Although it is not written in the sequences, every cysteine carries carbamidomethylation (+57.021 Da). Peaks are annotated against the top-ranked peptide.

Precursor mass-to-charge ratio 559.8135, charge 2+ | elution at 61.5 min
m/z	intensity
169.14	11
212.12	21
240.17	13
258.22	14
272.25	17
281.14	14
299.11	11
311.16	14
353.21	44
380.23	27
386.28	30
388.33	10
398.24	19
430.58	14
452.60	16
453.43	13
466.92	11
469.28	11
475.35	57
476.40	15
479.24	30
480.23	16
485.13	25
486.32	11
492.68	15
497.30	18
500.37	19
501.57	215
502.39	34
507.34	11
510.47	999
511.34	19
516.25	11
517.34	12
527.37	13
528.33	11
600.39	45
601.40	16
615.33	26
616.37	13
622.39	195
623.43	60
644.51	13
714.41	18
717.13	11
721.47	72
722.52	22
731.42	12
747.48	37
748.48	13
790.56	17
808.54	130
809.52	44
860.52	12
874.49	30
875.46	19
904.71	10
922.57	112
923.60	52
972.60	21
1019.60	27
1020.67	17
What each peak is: y4 at 475.35, y5 at 622.39, y6 at 721.47, y7 at 808.54, y8 at 922.57, y9 at 1019.60, y9^2 at 510.47, b9 at 972.60, y9-18^2 at 501.57, b4-18 at 380.23, b5-18 at 479.24, y4 M+1 at 476.40, y5 M+1 at 623.43, y6 M+1 at 722.52, y7 M+1 at 809.52, y8 M+1 at 923.60, y9 M+1 at 1020.67
Top hit: VPNSVFSLQK
Confidence: 99%
Runners-up: none in contention
Modifications: none
Molecular formula: C51H83N13O15
Mass error: -0.6 ppm
Explained intensity: 73%
Bonds covered: 7 of 9
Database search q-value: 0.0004
Organism: Mesomycoplasma hyopneumoniae
Measured neutral mass: 1117.612 Da

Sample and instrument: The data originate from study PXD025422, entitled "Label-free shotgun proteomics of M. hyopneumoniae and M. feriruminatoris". Species listed for the study: Mesomycoplasma hyopneumoniae 232 and Mycoplasma feriruminatoris. Whole-proteome label-free shotgun comparison of a slow-growing mycoplasma (M. hyopneumoniae) and a fast-growing one (M. feriruminatoris) to study proteome features linked to growth rate. Cells of each species were grown in their own medium, lysed with urea or SDS buffer, with two biological replicates per condition and species. Sample details: strain: 232; material: cells; medium: Hayflick medium without glucose with 0.5% sodium pyruvate; time: 48 h growth. Digestion enzyme: trypsin. Instrument and fragmentation method: LTQ Orbitrap Velos, CID. Fragments were measured at unit resolution, so match them within 0.5 m/z.